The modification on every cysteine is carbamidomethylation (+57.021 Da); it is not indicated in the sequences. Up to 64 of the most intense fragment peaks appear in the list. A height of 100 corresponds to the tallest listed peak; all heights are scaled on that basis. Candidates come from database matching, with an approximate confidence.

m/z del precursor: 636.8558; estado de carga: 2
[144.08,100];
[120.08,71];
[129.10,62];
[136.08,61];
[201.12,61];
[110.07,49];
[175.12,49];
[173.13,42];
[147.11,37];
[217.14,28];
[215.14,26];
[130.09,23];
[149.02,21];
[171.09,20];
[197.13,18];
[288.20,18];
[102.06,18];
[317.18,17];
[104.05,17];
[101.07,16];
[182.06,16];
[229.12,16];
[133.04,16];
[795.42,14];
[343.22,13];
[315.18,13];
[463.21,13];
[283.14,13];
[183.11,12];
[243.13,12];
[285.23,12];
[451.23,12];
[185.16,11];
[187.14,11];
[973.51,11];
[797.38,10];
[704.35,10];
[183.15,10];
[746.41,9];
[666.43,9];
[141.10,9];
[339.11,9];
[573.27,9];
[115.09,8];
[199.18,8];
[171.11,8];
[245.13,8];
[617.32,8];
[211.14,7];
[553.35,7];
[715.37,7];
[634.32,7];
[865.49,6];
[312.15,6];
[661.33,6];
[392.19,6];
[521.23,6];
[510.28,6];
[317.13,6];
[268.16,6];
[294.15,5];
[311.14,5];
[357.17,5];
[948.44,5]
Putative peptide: LTAQITVLEER
Estimated confidence: 90%
Mods: none; Monoisotopic mass: 1271.7085 Da; Share of listed intensity explained: 13%; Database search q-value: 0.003; Measured neutral mass: 1271.697 Da
Assignments: 101.07 imm. Q, 102.06 imm. E, 175.12 y1, 187.14 a2, 197.13 b2-H2O, 215.14 b2, 268.16 b3-H2O, 746.41 y6

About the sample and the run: The sample was taken from Schistosoma mansoni. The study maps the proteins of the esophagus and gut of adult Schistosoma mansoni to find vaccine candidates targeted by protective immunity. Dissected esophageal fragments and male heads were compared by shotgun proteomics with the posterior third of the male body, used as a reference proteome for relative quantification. Experimental condition: material: male posterior third (back end); time: adult, 45 days after mouse infection; sex: male. The peptides result from digestion with trypsin.